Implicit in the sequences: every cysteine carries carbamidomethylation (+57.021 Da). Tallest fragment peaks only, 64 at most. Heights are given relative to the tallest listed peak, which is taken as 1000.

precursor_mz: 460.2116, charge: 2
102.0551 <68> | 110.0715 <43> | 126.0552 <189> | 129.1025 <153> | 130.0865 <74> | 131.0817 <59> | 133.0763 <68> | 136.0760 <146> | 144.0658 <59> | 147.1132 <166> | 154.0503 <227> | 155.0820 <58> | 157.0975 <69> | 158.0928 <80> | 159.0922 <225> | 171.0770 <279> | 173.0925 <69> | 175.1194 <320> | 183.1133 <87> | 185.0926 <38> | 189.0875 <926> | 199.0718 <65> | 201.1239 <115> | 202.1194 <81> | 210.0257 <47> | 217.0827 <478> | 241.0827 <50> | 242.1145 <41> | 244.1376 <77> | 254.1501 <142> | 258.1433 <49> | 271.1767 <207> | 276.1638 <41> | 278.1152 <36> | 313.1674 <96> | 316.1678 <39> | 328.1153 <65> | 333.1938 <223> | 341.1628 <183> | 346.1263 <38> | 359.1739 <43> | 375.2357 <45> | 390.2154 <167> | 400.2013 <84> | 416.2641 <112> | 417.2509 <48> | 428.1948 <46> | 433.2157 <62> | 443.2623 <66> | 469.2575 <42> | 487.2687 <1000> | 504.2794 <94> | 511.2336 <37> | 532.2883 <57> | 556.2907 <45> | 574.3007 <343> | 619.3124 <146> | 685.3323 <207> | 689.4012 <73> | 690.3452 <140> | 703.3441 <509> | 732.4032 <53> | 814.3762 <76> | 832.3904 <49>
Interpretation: SEESPGWK
Certainty: very strong, 99%
Modified residues: none
Elemental formula: C40H58N10O15
Monoisotopic mass: 918.4083 Da
Error: +0.4 ppm
Backbone bonds with an ion: 7 of 7
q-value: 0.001
Observed mass: 918.409 Da
Annotated peaks: immonium E at 102.0551, y1-18 at 129.1025, y1-17 at 130.0865, y1 at 147.1132, int. PG at 155.0820, int. SP-28 at 157.0975, immonium W at 159.0922, int. SP at 185.0926, a2 at 189.0875, b2-18 at 199.0718, b2 at 217.0827, int. SPG at 242.1145, y4^2 at 244.1376, y2-17 at 316.1678, b3-18 at 328.1153, y2 at 333.1938, int. PGW at 341.1628, b3 at 346.1263, y3 at 390.2154, int. SPGW at 428.1948, y4-18 at 469.2575, y4 at 487.2687, y5-18 at 556.2907, y5 at 574.3007, y6-18 at 685.3323, y6 at 703.3441, y7-18 at 814.3762, y7 at 832.3904

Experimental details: The sample is from Mus musculus. Sample details: strain: EGFP-SSC cell line; material: spermatogonial stem cell lysate; time: 48 h differentiation co-culture; extract: biotin-streptavidin peptide pull-down, on-bead digest. Digestion of the proteins employed trypsin. Instrument = Orbitrap Fusion Lumos. The software merged each recognised isotope cluster into one peak at charge 1.